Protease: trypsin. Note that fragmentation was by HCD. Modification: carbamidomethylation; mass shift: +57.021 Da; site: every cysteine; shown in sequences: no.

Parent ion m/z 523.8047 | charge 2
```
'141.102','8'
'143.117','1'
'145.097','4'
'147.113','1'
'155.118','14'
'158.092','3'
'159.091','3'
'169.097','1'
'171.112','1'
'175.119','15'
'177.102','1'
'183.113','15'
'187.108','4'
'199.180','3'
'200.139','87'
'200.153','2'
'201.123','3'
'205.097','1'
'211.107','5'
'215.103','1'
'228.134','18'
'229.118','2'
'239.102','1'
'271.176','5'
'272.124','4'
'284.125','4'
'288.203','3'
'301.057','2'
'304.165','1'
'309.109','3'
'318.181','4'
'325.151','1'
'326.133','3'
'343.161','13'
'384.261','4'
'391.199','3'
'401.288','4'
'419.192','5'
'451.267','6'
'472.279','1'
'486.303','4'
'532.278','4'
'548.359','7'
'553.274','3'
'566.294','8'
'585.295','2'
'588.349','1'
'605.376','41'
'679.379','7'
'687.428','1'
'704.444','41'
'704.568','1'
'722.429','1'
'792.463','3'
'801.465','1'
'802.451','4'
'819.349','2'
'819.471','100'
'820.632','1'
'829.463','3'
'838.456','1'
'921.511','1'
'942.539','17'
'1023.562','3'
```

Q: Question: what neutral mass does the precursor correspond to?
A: 1045.595 Da, found by subtracting 1.00728 from the m/z and multiplying the difference by 2.

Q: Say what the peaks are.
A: 175.119 y1+; 288.203 y2+; 401.288 y3+; 548.359 y4+; 605.376 y5+; 704.444 y6+; 819.471 y7+; 228.134 b2+; 343.161 b3+; 158.092 y1-NH3+; 271.176 y2-NH3+; 384.261 y3-NH3+; 588.349 y5-NH3+; 801.465 y7-H2O+; 802.451 y7-NH3+; 211.107 b2-NH3+; 325.151 b3-H2O+; 326.133 b3-NH3+; 200.139 a2+; 177.102 internal-GF-CO; 187.108 internal-DV-CO; 201.123 internal-ID-CO; 205.097 internal-GF; 215.103 internal-DV; 229.118 internal-ID; 272.124 internal-DVG; 304.165 internal-VGF; 318.181 internal-GFL; 419.192 internal-DVGF

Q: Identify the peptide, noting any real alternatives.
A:
1) NIDVGFLIR	99%
Apparently also in the isolation window: STVGTTTEIIDYLR, 3+, precursor 523.61. Ions: 451.267 y3+; 566.294 y4+; 679.379 y5+; 792.463 y6+